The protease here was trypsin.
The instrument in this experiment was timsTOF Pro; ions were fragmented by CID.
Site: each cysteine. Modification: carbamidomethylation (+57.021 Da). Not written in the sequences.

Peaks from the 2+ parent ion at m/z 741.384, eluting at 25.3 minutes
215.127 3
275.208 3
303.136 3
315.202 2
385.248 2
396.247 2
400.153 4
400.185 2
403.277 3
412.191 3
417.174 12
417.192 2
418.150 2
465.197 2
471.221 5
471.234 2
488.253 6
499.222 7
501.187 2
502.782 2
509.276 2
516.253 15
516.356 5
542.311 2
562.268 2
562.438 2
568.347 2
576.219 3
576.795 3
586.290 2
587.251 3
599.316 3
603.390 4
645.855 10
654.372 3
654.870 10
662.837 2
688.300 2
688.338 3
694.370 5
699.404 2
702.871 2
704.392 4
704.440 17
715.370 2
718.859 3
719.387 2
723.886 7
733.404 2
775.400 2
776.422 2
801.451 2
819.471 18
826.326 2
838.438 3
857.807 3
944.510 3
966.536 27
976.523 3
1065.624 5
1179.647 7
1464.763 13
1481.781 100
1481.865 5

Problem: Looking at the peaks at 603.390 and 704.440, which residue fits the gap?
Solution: The gap comes to 101.050. The residue that fits is threonine (T), residue mass 101.048.

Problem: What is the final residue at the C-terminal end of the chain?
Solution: Lysine, K.

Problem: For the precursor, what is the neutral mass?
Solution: That works out to 1480.753 Da: (m/z − 1.00728) × 2.

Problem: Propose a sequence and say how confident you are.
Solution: SSQNVFDTSLQKK - high

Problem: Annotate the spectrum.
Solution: 275.208 [y2]; 303.136 [b3]; 400.153 [b4-NH3]; 403.277 [y3]; 417.174 [b4]; 488.253 [a5]; 499.222 [b5-NH3]; 516.253 [b5]; 516.356 [y4]; 603.390 [y5]; 645.855 [y11-NH3²⁺]; 704.440 [y6]; 801.451 [y7-H2O]; 819.471 [y7]; 966.536 [y8]; 1179.647 [y10]; 1481.781 [prec]

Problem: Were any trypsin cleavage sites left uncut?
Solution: Yes, 1: after K12.